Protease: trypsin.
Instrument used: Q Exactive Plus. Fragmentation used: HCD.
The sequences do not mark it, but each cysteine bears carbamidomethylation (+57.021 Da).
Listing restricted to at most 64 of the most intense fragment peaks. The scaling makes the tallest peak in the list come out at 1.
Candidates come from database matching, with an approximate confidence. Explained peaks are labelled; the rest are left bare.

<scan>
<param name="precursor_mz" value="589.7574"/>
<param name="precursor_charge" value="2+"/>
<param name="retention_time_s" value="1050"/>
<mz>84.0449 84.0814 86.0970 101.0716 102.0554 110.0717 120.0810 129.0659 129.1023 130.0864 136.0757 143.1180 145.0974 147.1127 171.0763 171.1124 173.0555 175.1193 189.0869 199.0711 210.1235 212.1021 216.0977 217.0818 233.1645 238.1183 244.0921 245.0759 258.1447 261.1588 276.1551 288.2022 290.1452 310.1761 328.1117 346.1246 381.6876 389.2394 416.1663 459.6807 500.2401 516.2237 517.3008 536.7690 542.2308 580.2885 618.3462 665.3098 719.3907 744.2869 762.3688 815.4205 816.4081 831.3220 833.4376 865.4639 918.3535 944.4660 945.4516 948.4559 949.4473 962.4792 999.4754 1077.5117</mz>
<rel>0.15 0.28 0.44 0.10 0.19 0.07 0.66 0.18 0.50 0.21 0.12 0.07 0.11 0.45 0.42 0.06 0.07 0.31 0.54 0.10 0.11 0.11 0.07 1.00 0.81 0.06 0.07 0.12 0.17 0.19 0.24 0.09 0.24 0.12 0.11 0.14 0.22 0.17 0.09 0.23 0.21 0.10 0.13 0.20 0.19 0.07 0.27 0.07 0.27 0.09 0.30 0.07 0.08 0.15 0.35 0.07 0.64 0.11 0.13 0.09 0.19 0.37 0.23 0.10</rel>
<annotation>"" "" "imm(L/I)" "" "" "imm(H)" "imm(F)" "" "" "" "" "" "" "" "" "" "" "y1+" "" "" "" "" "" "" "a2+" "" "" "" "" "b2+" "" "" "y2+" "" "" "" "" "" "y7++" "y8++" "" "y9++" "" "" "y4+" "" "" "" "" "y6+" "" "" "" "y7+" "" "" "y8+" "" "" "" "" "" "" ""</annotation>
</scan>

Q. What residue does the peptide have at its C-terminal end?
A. Arginine, R.

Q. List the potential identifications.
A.
1. FLSSSDHDDR, 0.99
Apparently also in the isolation window: TDENTTQIEK/2 at m/z 589.78, with 147.1127 -> y1+ | 217.0818 -> b2+ | 276.1551 -> y2+ | 346.1246 -> b3+ | 389.2394 -> y3+ | 517.3008 -> y4+ | 618.3462 -> y5+ | 719.3907 -> y6+ | 833.4376 -> y7+ | 962.4792 -> y8+ | 1077.5117 -> y9+